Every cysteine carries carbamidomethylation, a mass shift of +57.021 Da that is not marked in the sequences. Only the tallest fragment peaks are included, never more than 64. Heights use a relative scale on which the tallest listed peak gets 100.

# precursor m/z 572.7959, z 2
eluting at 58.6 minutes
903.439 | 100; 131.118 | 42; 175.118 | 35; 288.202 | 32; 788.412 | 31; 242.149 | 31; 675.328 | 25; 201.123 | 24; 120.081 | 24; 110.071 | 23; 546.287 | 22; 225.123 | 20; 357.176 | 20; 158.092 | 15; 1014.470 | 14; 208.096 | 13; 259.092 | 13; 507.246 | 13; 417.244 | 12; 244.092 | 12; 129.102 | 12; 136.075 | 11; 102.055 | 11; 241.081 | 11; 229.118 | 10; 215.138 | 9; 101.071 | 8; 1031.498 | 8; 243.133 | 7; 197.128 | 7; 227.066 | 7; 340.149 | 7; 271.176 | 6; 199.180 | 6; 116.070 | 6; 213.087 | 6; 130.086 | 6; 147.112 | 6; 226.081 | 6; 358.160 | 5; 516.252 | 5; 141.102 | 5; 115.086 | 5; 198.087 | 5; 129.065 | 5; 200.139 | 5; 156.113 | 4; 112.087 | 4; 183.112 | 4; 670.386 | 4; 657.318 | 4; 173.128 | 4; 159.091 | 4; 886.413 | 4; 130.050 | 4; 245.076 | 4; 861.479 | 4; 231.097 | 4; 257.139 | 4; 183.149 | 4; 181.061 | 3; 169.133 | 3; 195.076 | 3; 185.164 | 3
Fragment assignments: 101.071: a1; 102.055: E immonium; 112.087: R-NH3 immonium; 158.092: y1-NH3; 175.118: y1; 226.081: b2-H2O; 227.066: b2-NH3; 244.092: b2; 271.176: y2-NH3; 288.202: y2; 340.149: b3-NH3; 357.176: b3; 417.244: y3; 546.287: y4; 657.318: y5-H2O; 675.328: y5; 788.412: y6
Proposed sequence: QDLIEEELR
Certainty: 0.99
Lower-ranked matches: -
Modifications: none
Chemical formula: C48H81N13O19
Theoretical neutral mass: 1143.5772 Da
Error: +0.1 ppm
Explained intensity: 33%
Taxon: Brugia malayi

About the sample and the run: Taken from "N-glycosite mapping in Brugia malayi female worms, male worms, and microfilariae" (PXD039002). Species: Brugia malayi. Experimental condition: material: microfilariae; time: microfilariae; treatment: PNGase F deglycosylation in 18O water; extract: total tryptic peptides (no enrichment). Digestion of the proteins employed trypsin. Recorded with HCD fragmentation (instrument: Q Exactive).